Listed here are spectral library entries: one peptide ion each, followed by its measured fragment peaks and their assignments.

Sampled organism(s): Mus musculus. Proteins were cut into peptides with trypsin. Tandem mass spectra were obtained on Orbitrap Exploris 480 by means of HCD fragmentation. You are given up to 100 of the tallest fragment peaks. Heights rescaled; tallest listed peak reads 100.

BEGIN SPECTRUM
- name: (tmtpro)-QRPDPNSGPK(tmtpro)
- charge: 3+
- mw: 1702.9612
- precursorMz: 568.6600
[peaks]
  110.071:2
  112.087:2 = R-NH3 immonium
  115.087:1
  173.149:2
  212.103:3 = internal PN
  213.087:6 = internal PD
  230.170:10
  274.690:6 = y2^2
  281.193:2
  295.191:5 = b2^2
  305.214:6 = whole tag
  319.210:2
  352.229:2
  365.238:15
  376.230:2
  388.288:2
  392.252:2
  393.255:3
  394.254:2
  400.729:3
  401.230:100 = b4^2
  433.273:8 = b1
  434.255:2
  450.276:2
  451.320:6 = y1
  506.778:2 = b6^2
  536.301:2
  547.349:2
  548.372:14 = y2
  550.294:2 = b7^2
  572.292:2
  572.347:9 = b2-NH3
  574.351:3
  578.804:4 = b8^2
  589.373:3 = b2
  599.315:2
  605.394:10 = y3
  628.305:2
  629.308:3
  636.335:3
  640.317:4
  641.319:8
  644.328:8
  645.333:19
  646.336:33
  670.316:1
  671.321:2
  673.328:4
  675.329:3
  692.426:10 = y4
  700.383:2
  703.453:1
  729.468:4
  731.384:2
  737.906:4
  743.385:2
  747.399:3
  748.403:6
  763.908:2
  765.413:2
  765.916:3
  766.416:7
  771.920:2
  772.419:10
  774.427:17
  774.928:29
  784.427:14 = b4-NH3
  789.432:2
  801.453:28 = b4
  806.469:3 = y5
  817.437:2
  885.514:2 = y6-H2O
  886.494:2 = y6-NH3
  903.521:30 = y6
  1012.553:2 = b6
  1071.586:2 = a7
  1099.571:1 = b7
  1117.553:2
  1128.606:2 = a8
  1156.605:5 = b8
  1271.673:1
  1302.667:2
  1318.681:2
  1319.688:4
  1359.690:2
  1372.684:1
  1373.704:1
  1374.702:3
  1376.709:5
  1377.709:5
  1381.697:3
  1383.698:7
  1387.717:3
  1389.714:6
  1391.726:14
  1393.732:26
  1395.730:19
  1412.698:1
  1419.720:4
  1421.729:3
END SPECTRUM
Reliability: high

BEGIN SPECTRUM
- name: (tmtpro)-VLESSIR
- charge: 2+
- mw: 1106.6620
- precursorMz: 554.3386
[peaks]
  102.055:5 = E immonium
  105.171:1
  105.282:2
  105.393:2
  105.505:1
  105.617:3
  105.728:3
  105.840:4
  105.951:3
  110.071:2
  112.087:5 = R-NH3 immonium
  115.087:3
  116.071:6
  156.113:5
  157.108:2 = y1-H2O
  158.092:13 = y1-NH3
  173.128:6
  175.119:65 = y1
  201.123:3
  215.139:1
  221.173:1
  222.169:1
  228.171:2
  230.170:8
  232.177:2
  243.134:5
  249.167:1
  250.163:1
  270.145:3
  271.176:11 = y2-NH3
  286.103:2
  288.203:7 = y2
  305.214:7 = whole tag
  312.155:2 = internal LES-H2O
  323.709:2
  330.166:3 = internal LES
  335.253:2
  340.198:1
  358.209:3 = y3-NH3
  371.192:2
  375.235:5 = y3
  376.288:8 = a1
  381.177:2
  399.187:5
  404.283:26 = b1
  417.198:2 = internal LESS
  427.230:1
  444.257:3 = y4-H2O
  445.240:6 = y4-NH3
  462.267:42 = y4
  484.276:1
  489.372:1 = a2
  502.288:1
  512.272:2
  517.367:17 = b2
  539.334:1
  545.334:4 = precursor-H2O^2
  573.300:2 = y5-H2O
  574.282:2 = y5-NH3
  591.310:6 = y5
  618.414:2 = a3
  646.410:21 = b3
  687.367:5 = y6-NH3
  704.394:14 = y6
  705.448:1 = a4
  715.431:9 = b4-H2O
  733.442:14 = b4
  774.468:1
  784.451:2
  790.463:2
  792.479:6 = a5
  802.463:14 = b5-H2O
  820.474:19 = b5
  858.474:1
  860.483:5
  875.496:2
  878.506:12
  915.560:1
  916.517:1
  917.520:2
  918.505:2
  922.544:2
  923.541:2
  928.523:2
  929.511:8
  930.511:10
  932.521:10
  933.521:11
  934.526:14
  935.528:16
  946.533:33
  947.534:67
  950.544:70
  951.547:82
  952.551:100
  975.533:3
  976.532:5
  977.535:5
  978.539:6
  979.542:6
END SPECTRUM
Reliability: high

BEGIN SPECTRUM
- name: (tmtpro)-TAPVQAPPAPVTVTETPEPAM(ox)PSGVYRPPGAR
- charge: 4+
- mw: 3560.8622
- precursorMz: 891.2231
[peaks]
  101.071:22 = Q immonium
  141.102:10
  167.118:5
  169.097:14
  169.133:18
  175.119:12 = y1
  195.113:17
  197.128:12
  201.123:4
  227.103:5
  230.170:10
  238.155:7
  252.134:4 = internal PPG
  266.150:45 = internal APP
  280.165:14 = internal PVT-H2O
  287.679:35
  298.176:13 = internal PVT
  305.214:7 = whole tag
  325.187:12 = internal PVQ
  337.187:4 = internal APPA
  337.213:11
  345.726:4
  362.236:8
  365.218:4 = internal PAPV
  379.234:4
  401.243:16 = internal VTVT
  406.262:19 = b1
  434.276:7
  436.761:16
  447.325:4
  449.304:4 = a2
  451.320:9
  459.288:6 = b2-H2O
  462.271:10 = internal PPAPV
  475.320:10
  476.296:5
  477.299:100 = b2
  497.283:20 = y5
  545.308:9
  563.320:5 = internal PPAPVT
  574.352:5 = b3
  577.806:7
  578.814:7 = y11^2
  638.383:6
  639.386:13
  645.425:13 = a4
  662.388:5
  673.420:62 = b4
  690.447:5
  704.378:34 = y14-CH4SO^2
  709.421:4
  710.372:4
  710.424:15
  736.377:15 = y14^2
  773.484:8 = a5
  799.420:4 = y7-NH3
  801.479:63 = b5
  817.425:37 = y16-CH4SO^2
  828.527:6
  831.489:4
  844.521:12 = a6
  845.936:5
  849.424:22 = y16^2
  867.950:21 = y17-CH4SO^2
  871.515:5
  872.516:96 = b6
  876.125:29
  897.459:21 = y26^3
  899.949:11 = y17^2
  932.471:10 = y18-CH4SO^2
  964.468:6 = y18^2
  982.995:29 = y19-CH4SO^2
  993.527:5
  1000.521:4
  1014.994:16 = y19^2
  1032.529:12 = y20-CH4SO^2
  1064.528:6 = y20^2
  1083.053:21 = y21-CH4SO^2
  1115.053:9 = y21^2
  1132.587:6
  1137.661:10 = b9
  1139.594:13 = y11-NH3
  1156.622:8 = y11
  1159.099:4
  1181.114:51 = y23-CH4SO^2
  1213.113:15 = y23^2
  1216.632:11 = y24-CH4SO^2
  1219.620:6
  1248.633:4 = y24^2
  1256.653:5
  1265.158:34 = y25-CH4SO^2
  1292.172:4
  1297.157:11 = y25^2
  1305.178:7
  1313.685:31 = y26-CH4SO^2
  1345.684:9 = y26^2
  1349.204:5
  1390.724:6
  1407.750:7 = y14-CH4SO
  1616.822:5
END SPECTRUM
Reliability: high